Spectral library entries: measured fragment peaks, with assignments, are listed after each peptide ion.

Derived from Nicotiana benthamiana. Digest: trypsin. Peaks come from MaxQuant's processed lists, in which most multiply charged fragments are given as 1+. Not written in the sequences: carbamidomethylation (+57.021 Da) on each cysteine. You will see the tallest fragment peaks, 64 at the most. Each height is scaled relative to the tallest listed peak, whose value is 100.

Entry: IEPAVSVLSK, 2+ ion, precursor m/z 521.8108
101.07 2
102.05 3 immonium E
110.07 2
120.08 6
129.10 7 y(1)-18
136.08 9
141.10 5 int. PA-28
143.12 1 int. AV-28
147.11 6 y(1)
149.04 3
158.09 1
167.06 2
169.10 7 int. PA
169.13 1
171.11 2 int. AV
173.13 3 int. LS-28
175.12 4
181.10 1
182.08 1
185.16 7 int. VL-28
187.14 2
197.13 3
199.18 1
200.14 2
201.12 2 int. LS
207.11 2
213.16 5 int. VL
215.14 22 a(2)
228.13 1
234.14 3 y(2)
243.13 14 b(2)
244.17 2
268.17 3 int. PAV
281.05 3
283.05 2
291.13 3
299.06 6
301.06 6
337.19 2
347.23 2 y(3)
351.20 2
355.20 2 int. PAVS
369.22 2
388.22 2
415.03 1
416.23 1
417.03 3
436.25 3
454.27 3 int. PAVSV
498.20 1
507.20 1
513.20 4
533.33 7 y(5)
567.35 2 int. PAVSVL
632.40 12 y(6)
703.43 11 y(7)
713.40 4
717.37 6
730.42 3
753.40 2
800.49 100 y(8)
813.44 2
830.45 8
1041.62 5
Est. probability: 0.99

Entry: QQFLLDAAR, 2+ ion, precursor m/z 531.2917
101.07 13 a(1)
102.05 8
103.04 6
110.07 13
117.10 10
120.08 44 immonium F
127.09 9
129.07 8
129.10 21
130.09 12
136.08 16
140.07 7
143.12 10
146.09 6
147.11 20
155.08 7
157.13 7
173.13 7
175.12 27 y(1)
184.11 13
185.09 13
185.13 10
185.16 11
187.14 5
189.09 7
201.12 11
202.12 8
212.10 14
215.14 9
217.08 8
227.10 11
228.13 8
230.11 7
232.13 10
233.16 7
239.11 10 b(2)-18
240.10 15 b(2)-17
299.22 6
317.19 16 y(3)
326.17 6
329.19 7
387.17 18 b(3)-17
393.22 8
432.22 23 y(4)
506.31 14
523.25 14
545.30 38 y(5)
605.38 15
636.34 7
646.38 7
658.39 25 y(6)
691.35 19
734.42 12
773.40 6
793.45 7
805.45 54 y(7)
831.47 100
874.44 10
1003.48 8
1024.55 10
1026.53 11
1043.56 78
1332.65 12
1348.67 7
Est. probability: 0.99

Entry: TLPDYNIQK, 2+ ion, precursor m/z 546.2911
101.07 4 immonium Q
110.07 9
112.11 11
115.09 7
120.08 12
127.09 5
129.10 19 y(1)-18
130.06 6
130.09 8 y(1)-17
131.08 38
136.08 47 immonium Y
143.12 5
147.11 18 y(1)
157.13 6
159.08 13
159.09 17
169.13 30
173.13 6
175.12 12
185.13 7
197.13 16 b(2)-18
199.07 4
213.16 100
215.14 5 b(2)
226.12 13
241.15 25
249.16 5
258.14 8 y(2)-17
260.20 5
270.11 6
275.17 11 y(2)
295.14 5
313.15 12
400.27 5
408.22 7
426.23 6
433.21 4
464.18 9
502.30 4 y(4)
504.28 4
515.29 6
577.26 8
612.32 10
645.34 4
665.36 16 y(5)
701.36 47
704.39 14
780.39 33 y(6)
803.46 5
809.44 4
815.37 10
849.44 4
851.42 99
864.42 8
865.43 15
874.50 5
922.42 4
964.51 11
990.53 6 y(8)
1019.47 8
1051.50 23
1074.59 9
1361.66 5
1476.73 12
Est. probability: 0.99

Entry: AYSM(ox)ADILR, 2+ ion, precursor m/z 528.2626
102.05 6
110.07 9
116.07 7
120.08 17
129.10 26
136.08 98 immonium Y
143.08 9
143.12 13
147.11 14
154.05 9
161.09 9
171.08 11
171.11 6
175.12 30 y(1)
183.15 11
189.09 9
197.13 6
201.12 6 int. DI-28
207.11 94 a(2)
211.14 7
213.12 27
229.12 7 int. DI
235.07 10 int. SM(ox)
235.11 21 b(2)
241.12 11
283.14 15
288.20 17 y(2)
298.14 6
311.14 8
326.17 20
375.24 8
401.29 22 y(3)
407.24 7
439.26 8
470.31 7
514.37 14
515.29 11
516.31 24 y(4)
587.35 55 y(5)
602.33 10
643.41 27
645.35 16
666.32 9
670.39 7 y(6)-64
670.39 10
672.34 7
688.33 10
717.35 30
734.39 26 y(6)
739.41 14
744.41 18
757.42 88 y(7)-64
769.45 10
773.42 10
781.35 30
803.41 10 y(7)-18
815.46 21
821.42 100 y(7)
831.49 8
855.54 8
901.46 6
966.47 8 y(8)-18
984.48 8 y(8)
991.52 9
Est. probability: 0.99